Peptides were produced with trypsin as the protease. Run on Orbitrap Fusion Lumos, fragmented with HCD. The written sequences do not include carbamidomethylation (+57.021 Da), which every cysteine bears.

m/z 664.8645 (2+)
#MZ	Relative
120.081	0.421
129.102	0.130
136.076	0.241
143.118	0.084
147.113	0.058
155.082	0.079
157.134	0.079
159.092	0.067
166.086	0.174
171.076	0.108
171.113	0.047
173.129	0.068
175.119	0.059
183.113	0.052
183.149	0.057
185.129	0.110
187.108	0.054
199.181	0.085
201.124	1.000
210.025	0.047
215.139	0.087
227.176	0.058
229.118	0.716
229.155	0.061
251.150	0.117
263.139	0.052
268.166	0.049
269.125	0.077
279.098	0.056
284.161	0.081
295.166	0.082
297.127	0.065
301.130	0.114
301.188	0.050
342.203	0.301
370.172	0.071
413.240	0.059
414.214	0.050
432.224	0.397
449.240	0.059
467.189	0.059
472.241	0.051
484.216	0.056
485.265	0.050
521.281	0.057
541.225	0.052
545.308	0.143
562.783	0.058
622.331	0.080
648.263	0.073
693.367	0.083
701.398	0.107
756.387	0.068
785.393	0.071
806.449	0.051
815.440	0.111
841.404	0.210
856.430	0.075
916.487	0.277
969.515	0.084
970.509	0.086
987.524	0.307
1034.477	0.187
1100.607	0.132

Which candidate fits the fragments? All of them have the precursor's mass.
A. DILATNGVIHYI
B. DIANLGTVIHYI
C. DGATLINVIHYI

A, which is DILATNGVIHYI.

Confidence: 0.99
Assignments:
295.166	y2 +YI
432.224	y3 +H
545.308	y4 +I
701.398	y6 +GV
815.440	y7 +N
916.487	y8 +T
987.524	y9 +A
1100.607	y10 +L
229.118	b2 +DI
342.203	b3 +L
413.240	b4 +A
414.214	y3-H2O
969.515	y9-H2O
485.265	y9-H2O++
201.124	a2
157.134	int(LA-CO)
185.129	int(LA)
199.181	int(IL-CO)
227.176	int(IL)
251.150	int(IH)
301.130	int(HY)
136.076	immonium Y